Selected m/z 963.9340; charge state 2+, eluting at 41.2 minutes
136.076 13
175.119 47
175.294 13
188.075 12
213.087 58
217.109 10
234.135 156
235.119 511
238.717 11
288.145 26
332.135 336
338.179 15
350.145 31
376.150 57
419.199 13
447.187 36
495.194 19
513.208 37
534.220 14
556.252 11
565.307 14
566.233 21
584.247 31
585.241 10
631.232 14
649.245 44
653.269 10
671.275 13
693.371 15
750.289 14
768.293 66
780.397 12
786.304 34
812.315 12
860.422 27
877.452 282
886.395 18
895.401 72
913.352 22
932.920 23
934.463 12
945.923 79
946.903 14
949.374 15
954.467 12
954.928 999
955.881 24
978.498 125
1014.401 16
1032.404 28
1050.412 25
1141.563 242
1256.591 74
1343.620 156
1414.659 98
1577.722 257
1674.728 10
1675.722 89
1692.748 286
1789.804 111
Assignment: HPDYASDYTPSGANLYR (almost certain, 99%)
Elemental formula: C85H119N23O29 | Share of listed intensity explained: 90% | Bonds covered: 14 of 16 | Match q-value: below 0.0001 | Precursor neutral mass: 1925.853 Da | Stretches of unproven order: G12-A13, N14-L15
Fragment annotation:
- 136.076: immonium Y
- 175.119: y1+
- 213.087: int PD
- 217.109: b2-H2O+
- 235.119: b2+
- 332.135: b3-H2O+
- 338.179: y2+
- 350.145: b3+
- 376.150: int PDY
- 447.187: int PDYA
- 495.194: b4-H2O+
- 513.208: b4+
- 534.220: int PDYAS
- 556.252: a5+
- 565.307: y4+
- 566.233: b5-H2O+
- 584.247: b5+
- 649.245: int PDYASD
- 653.269: b6-H2O+
- 671.275: b6+
- 693.371: y6+
- 768.293: b7-H2O+
- 780.397: y7+
- 786.304: b7+
- 860.422: y8-NH3+
- 877.452: y8+
- 886.395: y16-H2O++
- 895.401: y16++
- 949.374: b8+
- 954.928: precursor-H2O++
- 978.498: y9+
- 1032.404: b9-H2O+
- 1050.412: b9+
- 1141.563: y10+
- 1256.591: y11+
- 1343.620: y12+
- 1414.659: y13+
- 1577.722: y14+
- 1674.728: y15-H2O+
- 1675.722: y15-NH3+
- 1692.748: y15+
- 1789.804: y16+

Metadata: The sample analysed here came from Maribacter sp. MAR_2009_72. The sample: strain: MAR_2009_72 (DSM 29384); material: cells; medium: HaHa_100V with 0.3 g/L casamino acids; treatment: galactose; dose: 2 g/L; time: harvest at OD600 0.25. Proteins were digested with trypsin. MS/MS on Q Exactive HF, fragmentation by HCD.